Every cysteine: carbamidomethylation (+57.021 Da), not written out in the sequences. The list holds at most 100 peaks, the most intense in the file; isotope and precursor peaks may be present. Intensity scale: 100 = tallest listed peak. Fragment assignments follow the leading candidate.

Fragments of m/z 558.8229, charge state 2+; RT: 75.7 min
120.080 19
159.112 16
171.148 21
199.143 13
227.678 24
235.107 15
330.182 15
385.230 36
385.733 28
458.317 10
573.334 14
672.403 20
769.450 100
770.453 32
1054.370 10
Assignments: y5 at 573.334, y6 at 672.403, y7 at 769.450, y7(2+) at 385.230, b2 at 235.107, b3-18 at 330.182, immonium F at 120.080, y7(2+) 13C at 385.733, y7 13C at 770.453
Possible identities:
- FSLPVDLAVR, secure, 99%
Modified residues: none | Monoisotopic mass: 1115.6339 Da | Precursor mass error: -2.4 ppm | Share of listed intensity explained: 75% | Backbone bonds with an ion: 4 of 9 | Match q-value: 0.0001 | Protein: RUN domain-containing protein 1 (RUNDC1, Q96C34) | Taxon: Homo sapiens | Stretches of unproven order: F1-S2, D6-R10

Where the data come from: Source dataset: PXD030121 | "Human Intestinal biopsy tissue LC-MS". The sample was sourced from Homo sapiens. Proteomic analysis of colon biopsy tissue from ulcerative colitis patients, comparing responders and non-responders to infliximab, and severe versus mild disease without infliximab history. The aim is to identify candidate drug targets and predictors of non-response to infliximab. Recorded for this sample: material: colon biopsy tissue; clinical group: severe ulcerative colitis; treatment: none (no infliximab history). Digestion was done with trypsin. Instrument = Orbitrap Exploris 480; fragmentation = HCD.